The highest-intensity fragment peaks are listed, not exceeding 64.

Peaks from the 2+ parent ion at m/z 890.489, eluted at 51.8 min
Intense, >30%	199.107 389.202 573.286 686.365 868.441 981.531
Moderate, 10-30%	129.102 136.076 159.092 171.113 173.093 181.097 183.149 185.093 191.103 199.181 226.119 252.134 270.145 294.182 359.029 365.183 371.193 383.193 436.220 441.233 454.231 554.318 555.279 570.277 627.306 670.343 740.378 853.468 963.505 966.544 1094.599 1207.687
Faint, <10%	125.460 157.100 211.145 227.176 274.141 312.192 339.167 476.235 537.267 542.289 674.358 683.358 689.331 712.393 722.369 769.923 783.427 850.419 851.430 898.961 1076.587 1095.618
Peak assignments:
389.202 y4
573.286 y6
199.107 PT internal
686.365 y7
1094.599 b10
441.233 PTLE internal
1207.687 b11
199.181 a2
570.277 PTLEE internal
555.279 y6-H2O
171.113 GL internal
371.193 y4-H2O
383.193 PSPT internal
454.231 PSPTA internal
252.134 PTA-H2O internal
181.097 PT-H2O internal
270.145 PTA internal
185.093 PS internal
853.468 b8
966.544 b9
294.182 IPT-H2O internal
173.093 y2-H2O
183.149 IP-CO internal
191.103 y2
227.176 b2
312.192 IPT internal
1076.587 b10-H2O
274.141 y3-H2O
211.145 IP internal
476.235 y5
Peptide call: IIPTLEEGLQLPSPTAT (firm, 99%)
Modified residues: none
Formula: C80H134N18O27
Monoisotopic mass: 1778.9666 Da
Backbone bonds with an ion: 8 of 16
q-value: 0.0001
Protein's organism: Homo sapiens
Observed mass: 1778.963 Da
Specificity: one end was not made by the enzyme

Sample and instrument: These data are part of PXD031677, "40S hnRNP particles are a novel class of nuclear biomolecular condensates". Taxon: Homo sapiens. Cleaved with trypsin.